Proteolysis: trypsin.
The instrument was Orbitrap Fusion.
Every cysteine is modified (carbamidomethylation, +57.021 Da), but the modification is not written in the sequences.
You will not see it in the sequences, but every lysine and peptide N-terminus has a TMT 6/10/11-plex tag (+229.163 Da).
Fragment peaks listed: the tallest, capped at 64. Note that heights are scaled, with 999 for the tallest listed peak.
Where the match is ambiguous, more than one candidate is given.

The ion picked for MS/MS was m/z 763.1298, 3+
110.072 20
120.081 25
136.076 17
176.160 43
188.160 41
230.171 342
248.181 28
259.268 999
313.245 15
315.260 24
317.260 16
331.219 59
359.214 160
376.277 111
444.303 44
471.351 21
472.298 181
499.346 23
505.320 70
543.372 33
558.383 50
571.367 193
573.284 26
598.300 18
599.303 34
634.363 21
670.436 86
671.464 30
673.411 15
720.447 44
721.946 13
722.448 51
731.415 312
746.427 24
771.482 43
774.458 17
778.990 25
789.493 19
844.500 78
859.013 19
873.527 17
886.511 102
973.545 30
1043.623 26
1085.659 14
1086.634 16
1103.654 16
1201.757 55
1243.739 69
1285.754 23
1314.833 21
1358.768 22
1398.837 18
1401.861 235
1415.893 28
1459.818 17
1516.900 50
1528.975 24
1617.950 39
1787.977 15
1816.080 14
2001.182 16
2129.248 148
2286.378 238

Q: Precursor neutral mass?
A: Neutral mass = 3 × (m/z − 1.00728) = 2286.368 Da.

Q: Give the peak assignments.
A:
- intact tag, 230.17
- y4+, 731.42
- b3+, 571.37
- b2+, 472.30
- b1+, 359.21
- y1+, 376.28
- b6+, 886.51
- b4+, 670.44
- y5+, 844.50
- y2+, 505.32
- a1+, 331.22
- y6+, 1201.76
- b9++, 722.45
- y9+, 1516.90
- internal SIK, 558.38
- a2+, 444.30
- b5+, 771.48
- y10+, 1617.95
- a3+, 543.37
- b7+, 973.55
- internal SIKL, 671.46
- b10++, 778.99
- internal IK, 471.35
- y3+, 634.36
- y7+, 1314.83
- y11++, 859.01
- b8+, 1086.63
- internal N[+0.9840]SIK, 673.41
- y12+, 1816.08

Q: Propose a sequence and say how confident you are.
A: ELVVTN[+0.9840]SIKLPEEK (99%)

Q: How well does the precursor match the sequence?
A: Theoretical m/z 763.1291; mass error +0.9 ppm.